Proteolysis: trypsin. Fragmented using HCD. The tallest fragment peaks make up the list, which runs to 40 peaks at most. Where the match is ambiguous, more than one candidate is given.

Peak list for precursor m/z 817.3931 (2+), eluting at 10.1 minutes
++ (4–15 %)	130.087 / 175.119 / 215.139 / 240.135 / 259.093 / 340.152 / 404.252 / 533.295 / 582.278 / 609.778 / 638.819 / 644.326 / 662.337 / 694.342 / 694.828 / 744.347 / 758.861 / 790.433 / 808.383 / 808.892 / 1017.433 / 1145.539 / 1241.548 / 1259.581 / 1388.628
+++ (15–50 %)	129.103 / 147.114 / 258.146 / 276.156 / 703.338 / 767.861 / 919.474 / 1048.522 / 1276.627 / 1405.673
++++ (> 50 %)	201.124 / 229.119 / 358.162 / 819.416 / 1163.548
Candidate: VEEIDEEKEEKEK - 0.99
Theoretical neutral mass: 1632.7730 Da; Precursor mass error: -0.8 ppm; Backbone bonds with an ion: 12 of 12; Observed mass: 1632.772 Da; Stretches of unproven order: none
Ion assignments:
147.11  y1
276.16  y2
404.25  y3
533.30  y4
662.34  y5
790.43  y6
919.47  y7
1048.52  y8
1163.55  y9
582.28  y9++
1276.63  y10
638.82  y10++
1405.67  y11
703.34  y11++
767.86  y12++
229.12  b2
358.16  b3
744.35  b12++
129.10  y1-H2O
130.09  y1-NH3
258.15  y2-H2O
644.33  y5-H2O
1145.54  y9-H2O
694.34  y11-H2O++
694.83  y11-NH3++
758.86  y12-H2O++
340.15  b3-H2O
201.12  a2
808.38  parent-H2O++
259.09  int(EE)
808.89  parent-H2O++ 13C